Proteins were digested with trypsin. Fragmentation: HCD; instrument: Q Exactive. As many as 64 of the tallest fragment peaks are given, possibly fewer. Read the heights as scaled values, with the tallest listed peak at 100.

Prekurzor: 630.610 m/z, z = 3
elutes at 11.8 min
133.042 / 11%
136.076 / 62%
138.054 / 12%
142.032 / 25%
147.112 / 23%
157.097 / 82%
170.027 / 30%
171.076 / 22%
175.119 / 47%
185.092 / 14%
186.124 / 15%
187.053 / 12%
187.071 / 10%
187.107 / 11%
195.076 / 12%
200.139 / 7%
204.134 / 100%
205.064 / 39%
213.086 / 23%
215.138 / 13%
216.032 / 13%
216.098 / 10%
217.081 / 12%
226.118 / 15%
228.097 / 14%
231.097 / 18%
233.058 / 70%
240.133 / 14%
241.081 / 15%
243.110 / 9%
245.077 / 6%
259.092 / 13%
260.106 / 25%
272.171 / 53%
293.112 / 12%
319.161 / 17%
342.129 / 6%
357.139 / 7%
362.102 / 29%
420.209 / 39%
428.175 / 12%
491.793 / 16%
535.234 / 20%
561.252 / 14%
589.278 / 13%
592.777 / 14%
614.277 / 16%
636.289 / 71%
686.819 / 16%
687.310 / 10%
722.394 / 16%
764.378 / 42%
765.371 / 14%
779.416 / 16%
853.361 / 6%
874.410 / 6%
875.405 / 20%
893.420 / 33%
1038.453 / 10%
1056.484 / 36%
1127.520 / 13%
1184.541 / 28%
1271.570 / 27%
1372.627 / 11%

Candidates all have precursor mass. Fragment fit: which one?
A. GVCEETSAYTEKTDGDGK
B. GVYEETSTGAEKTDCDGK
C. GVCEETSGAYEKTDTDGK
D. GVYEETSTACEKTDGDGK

GVCEETSGAYEKTDTDGK, labeled C. The b and y ions that match come to 11 for A, 4 for B, 17 for C and 4 for D.

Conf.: 0.99
Marked peaks: 204.134 y2, 157.097 b2, 636.289 y6, 233.058 int. CE, 136.076 imm. Y, 764.378 y7, 205.064 int. CE-CO, 420.209 y4, 1056.484 y9, 893.420 y8, 362.102 int. CEE, 1184.541 y11, 1271.570 y12, 260.106 b3, 147.112 y1, 213.086 int. ET-H2O, 875.405 y8-H2O, 535.234 y5, 231.097 int. ET, 319.161 y3, 686.819 y13^2+, 241.081 int. EE-H2O, 186.124 y2-H2O, 592.777 y11^2+, 1127.520 y10, 259.092 int. EE, 217.081 int. TD, 293.112 int. YE, 187.107 y2-NH3, 1372.627 y13, 216.098 int. SGA